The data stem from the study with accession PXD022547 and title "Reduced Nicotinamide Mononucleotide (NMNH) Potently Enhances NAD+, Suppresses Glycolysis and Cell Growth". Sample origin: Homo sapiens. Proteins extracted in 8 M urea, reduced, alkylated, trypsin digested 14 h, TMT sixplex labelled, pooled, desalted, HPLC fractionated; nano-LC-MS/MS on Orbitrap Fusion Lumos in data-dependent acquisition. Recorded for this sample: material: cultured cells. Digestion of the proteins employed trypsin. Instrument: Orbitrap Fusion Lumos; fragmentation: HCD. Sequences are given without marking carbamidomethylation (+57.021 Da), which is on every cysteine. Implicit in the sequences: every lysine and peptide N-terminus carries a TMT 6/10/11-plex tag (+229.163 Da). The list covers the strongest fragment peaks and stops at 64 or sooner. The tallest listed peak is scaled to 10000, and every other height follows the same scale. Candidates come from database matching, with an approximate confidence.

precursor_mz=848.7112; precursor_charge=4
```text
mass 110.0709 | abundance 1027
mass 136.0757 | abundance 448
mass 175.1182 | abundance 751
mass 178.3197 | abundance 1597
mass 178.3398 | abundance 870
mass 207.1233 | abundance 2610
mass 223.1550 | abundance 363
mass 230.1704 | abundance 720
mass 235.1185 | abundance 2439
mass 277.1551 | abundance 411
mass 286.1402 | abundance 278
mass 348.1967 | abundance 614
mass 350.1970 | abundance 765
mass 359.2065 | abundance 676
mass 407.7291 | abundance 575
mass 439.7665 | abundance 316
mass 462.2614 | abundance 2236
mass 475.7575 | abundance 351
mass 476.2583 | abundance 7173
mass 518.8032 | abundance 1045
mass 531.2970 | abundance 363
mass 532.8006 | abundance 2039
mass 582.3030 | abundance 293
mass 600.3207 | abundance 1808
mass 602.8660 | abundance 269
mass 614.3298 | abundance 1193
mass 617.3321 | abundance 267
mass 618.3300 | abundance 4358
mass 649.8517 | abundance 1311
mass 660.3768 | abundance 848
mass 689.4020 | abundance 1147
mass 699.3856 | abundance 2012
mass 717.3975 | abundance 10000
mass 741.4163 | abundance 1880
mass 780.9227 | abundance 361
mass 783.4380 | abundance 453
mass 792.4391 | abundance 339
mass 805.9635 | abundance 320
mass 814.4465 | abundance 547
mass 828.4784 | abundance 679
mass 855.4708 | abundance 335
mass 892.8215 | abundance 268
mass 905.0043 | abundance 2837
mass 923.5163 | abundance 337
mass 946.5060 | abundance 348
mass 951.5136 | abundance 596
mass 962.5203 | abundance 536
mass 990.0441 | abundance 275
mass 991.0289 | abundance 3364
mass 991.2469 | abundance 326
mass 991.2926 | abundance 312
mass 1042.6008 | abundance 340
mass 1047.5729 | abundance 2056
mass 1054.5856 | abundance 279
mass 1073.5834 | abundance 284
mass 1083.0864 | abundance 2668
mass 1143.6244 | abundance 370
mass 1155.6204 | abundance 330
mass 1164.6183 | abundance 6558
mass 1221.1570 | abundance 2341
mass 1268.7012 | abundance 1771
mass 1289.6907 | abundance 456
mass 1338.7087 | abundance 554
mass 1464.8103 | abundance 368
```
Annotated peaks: y1 175.1182, y8 828.4784, y10 1042.6008, y12 1268.7012, y14²⁺ 741.4163, y16²⁺ 855.4708, y17²⁺ 905.0043, y18²⁺ 962.5203, y19²⁺ 991.0289, y20²⁺ 1047.5729, y21²⁺ 1083.0864, y22²⁺ 1164.6183, y23²⁺ 1221.1570, y24²⁺ 1289.6907, b1 359.2065, b3 531.2970, b4 618.3300, b5 717.3975, b6 814.4465, b7 951.5136, b7²⁺ 476.2583, b8²⁺ 532.8006, b9²⁺ 614.3298, b10²⁺ 649.8517, y14-NH3 1464.8103, y22-H2O²⁺ 1155.6204, b4-H2O 600.3207, b5-H2O 699.3856, a5 689.4020, a7 923.5163, internal PH-CO 207.1233, internal PH 235.1185, internal IY 277.1551, internal IGD 286.1402, internal PHIYA 582.3030, Imm-H 110.0709, Imm-Y 136.0757, intact tag 230.1704
Plausible peptides:
1) EATSVPHIYAIGDVVEGRPELTPIAIMAGR (confidence 0.55)
2) EATSVPHIYAIGDVVEGRPELTPAIIMAGR (confidence 0.45)
Measured neutral mass: 3390.816 Da